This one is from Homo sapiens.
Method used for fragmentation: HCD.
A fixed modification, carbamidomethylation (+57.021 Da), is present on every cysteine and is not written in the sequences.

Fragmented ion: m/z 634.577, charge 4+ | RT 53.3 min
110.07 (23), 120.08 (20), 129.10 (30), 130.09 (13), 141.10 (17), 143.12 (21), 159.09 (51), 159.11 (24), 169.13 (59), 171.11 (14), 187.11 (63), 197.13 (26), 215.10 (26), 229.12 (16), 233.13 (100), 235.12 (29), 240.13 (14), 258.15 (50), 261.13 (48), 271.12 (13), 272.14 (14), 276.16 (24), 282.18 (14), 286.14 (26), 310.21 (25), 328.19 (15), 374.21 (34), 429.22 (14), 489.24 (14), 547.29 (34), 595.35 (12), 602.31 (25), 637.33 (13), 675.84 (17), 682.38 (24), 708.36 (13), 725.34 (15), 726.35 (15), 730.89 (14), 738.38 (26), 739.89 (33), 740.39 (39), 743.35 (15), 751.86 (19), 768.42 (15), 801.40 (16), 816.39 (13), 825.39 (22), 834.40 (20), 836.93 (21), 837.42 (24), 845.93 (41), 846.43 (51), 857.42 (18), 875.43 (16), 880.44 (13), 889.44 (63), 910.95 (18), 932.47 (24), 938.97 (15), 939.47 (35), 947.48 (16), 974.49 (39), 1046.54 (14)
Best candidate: M[+15.9949]LLDVAVSPDDRFILTADRDEK [0.99]
Modified residues: oxidation on M1 | Molecular formula: C109H179N29O38S | Monoisotopic mass: 2534.2687 Da | Cleavages seen: 13 of 21 | Organism: Homo sapiens | Measured neutral mass: 2534.279 Da | Order not fixed by the main ion series: M1-L2, P9-D10, R12-I14, T16-D18, R19-D20, E21-K22
Fragment matches: {"a2": 233.13, "y15(2+)": 889.44, "internal VS": 187.11, "y14(2+) 13C": 846.43, "y2-H2O": 258.15, "b2": 261.13, "y14(2+)": 845.93, "y17(2+)": 974.49, "y12(2+) 13C": 740.39, "b3": 374.21, "y4": 547.29, "y12(2+)": 739.89, "y1-H2O": 129.10, "internal DV": 215.10, "b2-CH4SO": 197.13, "internal DVA": 286.14, "b3-CH4SO": 310.21, "internal VS-CO": 159.11, "y11(2+)": 682.38, "y14-NH3(2+)": 837.42, "y2": 276.16, "internal VA-CO": 143.12, "y14-H2O(2+)": 836.93, "imm. F": 120.08, "y7": 834.40, "internal LD": 229.12, "y8": 947.48, "y16(2+)": 938.97, "internal LDV": 328.19, "y12-H2O(2+)": 730.89, "internal VA": 171.11, "b4": 489.24, "internal DR": 272.14, "y1-NH3": 130.09, "y7-H2O": 816.39, "y15-H2O(2+)": 880.44, "b6-CH4SO": 595.35}